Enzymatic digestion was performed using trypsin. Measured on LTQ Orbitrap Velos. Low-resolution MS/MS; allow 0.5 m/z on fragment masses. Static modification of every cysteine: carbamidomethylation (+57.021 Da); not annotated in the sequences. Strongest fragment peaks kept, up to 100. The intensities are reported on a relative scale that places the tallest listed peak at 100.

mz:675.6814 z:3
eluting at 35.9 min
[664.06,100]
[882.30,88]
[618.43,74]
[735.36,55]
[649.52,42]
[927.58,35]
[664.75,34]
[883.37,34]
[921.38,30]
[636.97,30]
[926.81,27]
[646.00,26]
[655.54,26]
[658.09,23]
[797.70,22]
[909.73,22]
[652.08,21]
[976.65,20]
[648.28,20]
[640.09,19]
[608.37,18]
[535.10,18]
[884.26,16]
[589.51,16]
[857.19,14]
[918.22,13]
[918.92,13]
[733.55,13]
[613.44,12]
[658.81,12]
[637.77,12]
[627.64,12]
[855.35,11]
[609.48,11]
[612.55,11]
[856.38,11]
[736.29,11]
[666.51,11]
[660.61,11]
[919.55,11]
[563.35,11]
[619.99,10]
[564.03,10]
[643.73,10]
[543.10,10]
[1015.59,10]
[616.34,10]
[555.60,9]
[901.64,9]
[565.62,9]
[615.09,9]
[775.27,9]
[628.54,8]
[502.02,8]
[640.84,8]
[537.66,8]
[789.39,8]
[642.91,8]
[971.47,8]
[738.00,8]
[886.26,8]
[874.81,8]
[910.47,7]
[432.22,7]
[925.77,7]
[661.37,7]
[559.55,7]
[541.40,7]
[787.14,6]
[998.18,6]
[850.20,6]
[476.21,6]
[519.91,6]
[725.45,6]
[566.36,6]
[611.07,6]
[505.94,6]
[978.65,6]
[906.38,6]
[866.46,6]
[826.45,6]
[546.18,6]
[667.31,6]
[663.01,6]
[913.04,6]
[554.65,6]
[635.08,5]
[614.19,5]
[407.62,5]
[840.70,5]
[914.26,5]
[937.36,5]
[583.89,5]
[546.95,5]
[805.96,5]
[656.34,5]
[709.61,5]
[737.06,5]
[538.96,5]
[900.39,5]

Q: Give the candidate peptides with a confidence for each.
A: ATSGDKLNNNKFSLCSIR (confidence 0.99)

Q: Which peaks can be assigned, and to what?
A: y7 = 882.30, y16^3 = 618.43, y6 = 735.36, y16^2 = 926.81, b12^2 = 646.00, y5 = 648.28, y4 = 535.10, y12^2 = 733.55, y6 iso1 = 736.29, y10^2 = 619.99, b5 = 432.22

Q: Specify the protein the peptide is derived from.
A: Disintegrin and metalloproteinase domain-containing protein 10 (ADAM10, O14672), residues 421 to 438.

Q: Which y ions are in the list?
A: y4, y5, y6, y7, y10, y12 and y16.

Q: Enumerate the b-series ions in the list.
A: b5 and b12.